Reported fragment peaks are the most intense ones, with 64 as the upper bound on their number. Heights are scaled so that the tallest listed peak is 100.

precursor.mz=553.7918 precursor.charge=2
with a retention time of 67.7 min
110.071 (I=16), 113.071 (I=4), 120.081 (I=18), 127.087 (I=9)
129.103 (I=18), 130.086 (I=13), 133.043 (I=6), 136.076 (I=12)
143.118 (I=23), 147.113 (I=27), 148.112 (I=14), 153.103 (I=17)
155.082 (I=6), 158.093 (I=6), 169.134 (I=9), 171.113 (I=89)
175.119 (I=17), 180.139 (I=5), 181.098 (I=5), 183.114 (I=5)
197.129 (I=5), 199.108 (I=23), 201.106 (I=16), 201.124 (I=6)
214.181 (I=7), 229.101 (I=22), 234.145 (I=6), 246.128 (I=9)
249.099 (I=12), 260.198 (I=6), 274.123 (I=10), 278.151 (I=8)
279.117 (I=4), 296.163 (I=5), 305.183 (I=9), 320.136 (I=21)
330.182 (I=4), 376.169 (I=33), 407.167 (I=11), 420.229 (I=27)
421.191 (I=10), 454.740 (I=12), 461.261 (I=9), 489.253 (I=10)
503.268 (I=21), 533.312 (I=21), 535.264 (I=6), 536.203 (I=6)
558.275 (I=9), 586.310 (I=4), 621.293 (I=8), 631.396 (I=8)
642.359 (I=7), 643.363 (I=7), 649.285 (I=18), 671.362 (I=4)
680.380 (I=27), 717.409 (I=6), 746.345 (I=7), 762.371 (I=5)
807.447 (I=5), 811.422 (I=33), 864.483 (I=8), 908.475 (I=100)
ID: TPPMFLC(cam)IK
Estimated confidence: near certain, 99%
Mods: carbamidomethylation on C7
Mass error: +2.4 ppm
Bonds covered: 8 of 8
Protein match: Nuclear receptor coactivator 7 (NCOA7, Q8NI08)
Organism: Homo sapiens
Residues the ladder does not order: none
Fragment assignments: 120.081 immonium F, 129.103 y1-H2O, 130.086 y1-NH3, 133.043 immonium C(cam), 147.113 y1, 171.113 a2, 181.098 b2-H2O, 199.108 b2, 201.106 int. PM-CO, 229.101 int. PM, 246.128 int. LC(cam)-CO, 260.198 y2, 274.123 int. LC(cam), 278.151 b3-H2O, 279.117 int. MF, 296.163 b3, 376.169 int. PMF, 420.229 y3, 421.191 int. FLC(cam), 454.740 y7++, 489.253 int. PMFL, 503.268 y8++, 533.312 y4, 586.310 int. PPMFL, 649.285 int. PMFLC(cam), 680.380 y5, 762.371 int. PMFLC(cam)I, 811.422 y6, 908.475 y7

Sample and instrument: The specimen is from Homo sapiens. Sample conditions: clinical group: histologically normal; time: adult; material: frontal cortex; extract: basic reversed-phase peptide fractionation; method: basic reversed-phase fractionation, LTQ Orbitrap Elite; fraction: 23. Digestion enzyme: trypsin. These are HCD spectra.